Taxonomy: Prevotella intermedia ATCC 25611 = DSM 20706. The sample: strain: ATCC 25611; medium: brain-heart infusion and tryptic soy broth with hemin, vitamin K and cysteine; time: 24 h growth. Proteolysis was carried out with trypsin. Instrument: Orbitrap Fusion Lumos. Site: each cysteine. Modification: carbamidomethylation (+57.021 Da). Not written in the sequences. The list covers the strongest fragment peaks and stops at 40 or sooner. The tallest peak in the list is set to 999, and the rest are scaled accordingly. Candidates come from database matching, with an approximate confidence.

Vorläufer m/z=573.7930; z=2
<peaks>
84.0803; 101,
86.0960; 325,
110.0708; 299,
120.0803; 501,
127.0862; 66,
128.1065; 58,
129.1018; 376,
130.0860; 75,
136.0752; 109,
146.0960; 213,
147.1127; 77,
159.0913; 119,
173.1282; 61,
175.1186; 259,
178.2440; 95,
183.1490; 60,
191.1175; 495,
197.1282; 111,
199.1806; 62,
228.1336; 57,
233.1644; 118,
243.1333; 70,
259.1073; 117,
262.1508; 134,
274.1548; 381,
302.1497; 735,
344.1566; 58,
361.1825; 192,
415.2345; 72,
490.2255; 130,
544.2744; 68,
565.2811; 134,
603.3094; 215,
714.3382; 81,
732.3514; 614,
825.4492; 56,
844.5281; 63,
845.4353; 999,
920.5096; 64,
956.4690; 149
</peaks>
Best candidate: (+26)-FQIEIEGER - 90%
Error: -0.2 ppm
Intensity explained: 65%
Cleavages seen: 6 of 8
Measured neutral mass: 1145.571 Da
Order not shown by the fragments: F1-Q2, G7-E8
Labelled peaks: 175.12 (y1); 361.18 (y3); 490.23 (y4); 603.31 (y5); 732.35 (y6); 845.44 (y7); 302.15 (b2); 415.23 (b3); 544.27 (b4); 344.16 (y3-17); 714.34 (y6-18); 956.47 (y8-17); 146.10 (a1); 274.15 (a2); 565.28 (p-17^2); 243.13 (internal IE); 86.10 (imm L/I); 120.08 (imm F)